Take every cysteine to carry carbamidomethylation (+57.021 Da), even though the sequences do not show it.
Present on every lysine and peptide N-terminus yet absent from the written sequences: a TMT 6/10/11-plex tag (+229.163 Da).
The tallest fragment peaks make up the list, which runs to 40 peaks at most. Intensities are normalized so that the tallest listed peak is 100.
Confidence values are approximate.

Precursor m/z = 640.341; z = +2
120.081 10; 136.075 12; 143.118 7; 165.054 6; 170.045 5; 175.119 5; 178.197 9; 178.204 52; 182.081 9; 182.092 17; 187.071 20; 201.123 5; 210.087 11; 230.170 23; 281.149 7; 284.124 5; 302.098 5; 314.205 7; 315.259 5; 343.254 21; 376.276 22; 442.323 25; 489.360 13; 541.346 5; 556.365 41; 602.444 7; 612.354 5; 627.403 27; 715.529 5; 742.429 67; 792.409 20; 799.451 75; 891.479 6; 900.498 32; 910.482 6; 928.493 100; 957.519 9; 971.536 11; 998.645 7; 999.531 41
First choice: LVNADGEAVY 99%
Share of listed intensity explained: 69%
Protein: Catalase (Cat, P24270)
Residues: 222-231
Precursor neutral mass: 1278.667 Da
Cleavage: one end was not made by the enzyme
Order not shown by the fragments: none
Ions assigned: 928.493 b7 | 799.451 b6 | 742.429 b5 | 556.365 b3 | 999.531 b8 | 900.498 a7 | 627.403 b4 | 442.323 b2 | 230.170 whole tag | 343.254 b1 | 187.071 internal AD | 136.075 Imm-Y | 971.536 a8 | 182.081 y1 | 281.149 y2 | 910.482 b7-18 | 315.259 a1 | 302.098 internal DGE

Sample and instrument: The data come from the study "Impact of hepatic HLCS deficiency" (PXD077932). The sample comes from Mus musculus. Recorded for this sample: run type: fraction series; material: liver; genotype: Hlcs floxed; time: 24 h fasted; tmt mix: eGFP-injected control and iCre-injected Hlcs liver knockout; fraction: 19. For digestion, trypsin was used. The instrument in this experiment was Orbitrap Fusion Lumos; ions were fragmented by HCD.